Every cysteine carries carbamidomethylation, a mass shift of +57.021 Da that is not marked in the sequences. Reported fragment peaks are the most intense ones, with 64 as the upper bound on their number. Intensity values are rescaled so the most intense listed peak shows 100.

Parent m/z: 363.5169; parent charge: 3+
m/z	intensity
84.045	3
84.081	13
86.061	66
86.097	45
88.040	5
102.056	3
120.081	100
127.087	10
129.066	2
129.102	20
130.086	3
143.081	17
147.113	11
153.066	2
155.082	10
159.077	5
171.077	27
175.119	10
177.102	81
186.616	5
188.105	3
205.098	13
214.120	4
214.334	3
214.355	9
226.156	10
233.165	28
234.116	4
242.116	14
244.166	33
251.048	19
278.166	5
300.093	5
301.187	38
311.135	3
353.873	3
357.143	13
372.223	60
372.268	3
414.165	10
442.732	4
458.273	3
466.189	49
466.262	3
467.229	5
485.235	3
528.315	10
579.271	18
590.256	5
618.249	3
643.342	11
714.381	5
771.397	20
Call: GFP(+15.99)GADGVAGPK (confidence 0.90)
Modified residues: oxidation on P3 | Elemental formula: C48H73N13O16 | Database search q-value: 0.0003 | Organism: Homo sapiens | Precursor neutral mass: 1087.529 Da | Order not shown by the fragments: G1-F2
Assignments: 84.081 (imm K-17), 88.040 (imm D), 120.081 (imm F), 127.087 (int. GP-28), 129.066 (int. GA), 129.102 (y1-18), 130.086 (y1-17), 143.081 (int. P(+15.99)G-28), 147.113 (y1), 155.082 (int. GP), 171.077 (int. P(+15.99)G), 177.102 (a2), 186.616 (y4^2), 205.098 (b2), 226.156 (y2-18), 242.116 (int. P(+15.99)GA), 244.166 (y2), 301.187 (y3), 357.143 (int. P(+15.99)GAD), 372.223 (y4), 414.165 (int. P(+15.99)GADG), 442.732 (y10^2), 528.315 (y6), 590.256 (a7), 618.249 (b7), 643.342 (y7), 714.381 (y8), 771.397 (y9)

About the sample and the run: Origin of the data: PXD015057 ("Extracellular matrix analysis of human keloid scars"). The biological source of the sample is Homo sapiens. Proteins were digested with trypsin. Acquired on Q Exactive.